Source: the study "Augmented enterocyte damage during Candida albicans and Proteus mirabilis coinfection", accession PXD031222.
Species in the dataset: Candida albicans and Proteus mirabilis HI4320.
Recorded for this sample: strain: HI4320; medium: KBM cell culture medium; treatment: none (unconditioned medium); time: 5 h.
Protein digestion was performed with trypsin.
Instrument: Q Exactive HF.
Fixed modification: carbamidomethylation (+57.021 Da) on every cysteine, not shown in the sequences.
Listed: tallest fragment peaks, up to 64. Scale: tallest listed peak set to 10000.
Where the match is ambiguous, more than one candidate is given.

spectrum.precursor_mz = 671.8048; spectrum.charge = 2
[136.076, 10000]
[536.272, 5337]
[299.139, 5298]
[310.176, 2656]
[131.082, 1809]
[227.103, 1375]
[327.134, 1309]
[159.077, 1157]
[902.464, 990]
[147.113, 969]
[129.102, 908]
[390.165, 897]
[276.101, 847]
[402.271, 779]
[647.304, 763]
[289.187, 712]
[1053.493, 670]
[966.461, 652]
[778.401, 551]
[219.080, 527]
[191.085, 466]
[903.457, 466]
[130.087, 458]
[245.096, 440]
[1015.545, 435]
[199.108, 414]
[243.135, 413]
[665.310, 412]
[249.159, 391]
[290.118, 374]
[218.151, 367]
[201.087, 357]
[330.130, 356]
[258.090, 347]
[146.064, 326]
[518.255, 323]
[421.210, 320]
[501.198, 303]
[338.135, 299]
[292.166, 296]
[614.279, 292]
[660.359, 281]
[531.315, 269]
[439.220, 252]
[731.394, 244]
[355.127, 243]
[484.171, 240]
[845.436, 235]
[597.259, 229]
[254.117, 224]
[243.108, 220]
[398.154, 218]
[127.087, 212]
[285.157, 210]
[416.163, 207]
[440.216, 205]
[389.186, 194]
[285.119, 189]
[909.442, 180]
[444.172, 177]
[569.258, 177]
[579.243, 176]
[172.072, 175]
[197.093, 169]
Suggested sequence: SAMSGMLEPEYK (confident, 99%)
Mods: none; Calculated monoisotopic mass: 1341.5945 Da; Explained intensity: 66%; Bonds covered: 10 of 11; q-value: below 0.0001; From protein: Translation initiation factor IF-2 (infB, B4F2B9); Observed mass: 1341.595 Da
Labelled peaks:
m/z 136.076: Y immonium
m/z 536.272: y4
m/z 310.176: y2
m/z 131.082: a2
m/z 227.103: internal EP
m/z 159.077: b2
m/z 147.113: y1
m/z 129.102: y1-H2O
m/z 390.165: internal PEY
m/z 276.101: internal MSG
m/z 647.304: y5-H2O
m/z 1053.493: y9
m/z 966.461: y8
m/z 778.401: y6
m/z 219.080: internal MS
m/z 191.085: internal MS-CO
m/z 130.087: y1-NH3
m/z 199.108: internal EP-CO
m/z 243.135: internal LE
m/z 665.310: y5
m/z 290.118: b3
m/z 258.090: internal MSG-H2O
m/z 421.210: y3-H2O
m/z 292.166: y2-H2O
m/z 439.220: y3
m/z 416.163: b5-H2O
m/z 389.186: internal SGML
m/z 909.442: y7
Likely interfering peptide: YYLGNAEEIAAK (2+), giving y2 218.151, y3 289.187, b2 327.134, y4 402.271, b3 440.216, y5 531.315, y6 660.359, y7 731.394, y8 845.436, y9 902.464, y10 1015.545